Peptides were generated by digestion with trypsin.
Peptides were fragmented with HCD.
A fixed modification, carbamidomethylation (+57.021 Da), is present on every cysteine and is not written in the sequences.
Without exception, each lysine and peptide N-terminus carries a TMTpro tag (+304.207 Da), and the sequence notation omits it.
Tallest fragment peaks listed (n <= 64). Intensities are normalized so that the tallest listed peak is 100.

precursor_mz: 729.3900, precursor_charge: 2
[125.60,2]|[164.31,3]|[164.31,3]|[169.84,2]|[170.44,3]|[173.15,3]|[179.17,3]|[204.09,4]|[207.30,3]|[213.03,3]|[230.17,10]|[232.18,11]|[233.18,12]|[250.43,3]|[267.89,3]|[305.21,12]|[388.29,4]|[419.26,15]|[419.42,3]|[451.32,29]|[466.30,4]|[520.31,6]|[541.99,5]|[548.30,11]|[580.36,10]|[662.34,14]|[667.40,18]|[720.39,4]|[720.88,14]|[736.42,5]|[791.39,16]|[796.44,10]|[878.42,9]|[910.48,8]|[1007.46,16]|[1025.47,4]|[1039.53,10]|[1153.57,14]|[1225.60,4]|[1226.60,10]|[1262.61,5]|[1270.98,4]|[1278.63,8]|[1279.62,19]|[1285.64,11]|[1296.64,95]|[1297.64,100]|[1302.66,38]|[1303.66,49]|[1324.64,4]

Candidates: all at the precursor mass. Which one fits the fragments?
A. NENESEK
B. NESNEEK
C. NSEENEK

(A)
A count of matched b and y ions gives 12 for A, 8 for B and 6 for C.

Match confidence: 99%
Matched peaks: cleaved tag = 305.21; b1 = 419.26; y1 = 451.32; a2 = 520.31; b2 = 548.30; y2 = 580.36; b3 = 662.34; y3 = 667.40; parent-H2O^2+ = 720.39; parent-NH3^2+ = 720.88; b4 = 791.39; y4 = 796.44; b5 = 878.42; y5 = 910.48; b6 = 1007.46; y6 = 1039.53